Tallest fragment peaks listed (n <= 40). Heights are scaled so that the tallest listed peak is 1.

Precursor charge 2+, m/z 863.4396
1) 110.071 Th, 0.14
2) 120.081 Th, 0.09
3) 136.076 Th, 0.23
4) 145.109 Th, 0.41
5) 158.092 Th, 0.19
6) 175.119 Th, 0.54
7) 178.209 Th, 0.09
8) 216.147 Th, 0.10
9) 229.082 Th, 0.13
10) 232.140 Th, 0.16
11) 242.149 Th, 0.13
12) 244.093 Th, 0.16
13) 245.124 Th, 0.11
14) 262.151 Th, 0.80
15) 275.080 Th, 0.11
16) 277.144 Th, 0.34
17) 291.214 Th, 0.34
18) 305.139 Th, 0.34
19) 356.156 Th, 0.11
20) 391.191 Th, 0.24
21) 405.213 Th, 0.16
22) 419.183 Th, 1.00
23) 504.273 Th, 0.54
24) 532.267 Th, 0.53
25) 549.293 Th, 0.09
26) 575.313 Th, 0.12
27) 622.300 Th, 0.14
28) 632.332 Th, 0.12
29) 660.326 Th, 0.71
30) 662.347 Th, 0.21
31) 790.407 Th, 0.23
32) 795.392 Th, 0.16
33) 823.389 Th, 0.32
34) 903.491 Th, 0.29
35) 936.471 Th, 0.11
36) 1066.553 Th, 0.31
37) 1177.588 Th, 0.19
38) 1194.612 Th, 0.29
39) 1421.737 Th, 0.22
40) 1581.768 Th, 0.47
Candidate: [iTRAQ4plex]-C[Carbamidomethyl]GGIQYLQSAIESR [0.99]
Chemical formula: C70[13C]3H120N21[15N]O24S
Intensity explained: 81%
Backbone bonds with an ion: 12 of 13
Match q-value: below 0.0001
From protein: Unconventional myosin-VI (Myo6, Q64331)
Identified fragments:
136.076,imm(Y)
145.109,cleaved tag
158.092,y1-NH3
175.119,y1
242.149,internal-IQ
245.124,y2-NH3
262.151,y2
277.144,a1
305.139,b1
391.191,y3
405.213,internal-IQY
419.183,b3
504.273,y4
532.267,b4
575.313,y5
632.332,a5
660.326,b5
662.347,y6
790.407,y7
795.392,a6
823.389,b6
903.491,y8
936.471,b7
1066.553,y9
1177.588,y10-NH3
1194.612,y10
1421.737,y13

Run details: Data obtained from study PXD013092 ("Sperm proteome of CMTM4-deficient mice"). Sample source (organism): Mus musculus. Experimental condition: material: sperm; itraq mix: Cmtm4 knockout and wild type. The peptides come from proteins digested with trypsin. MS/MS acquired on Q Exactive.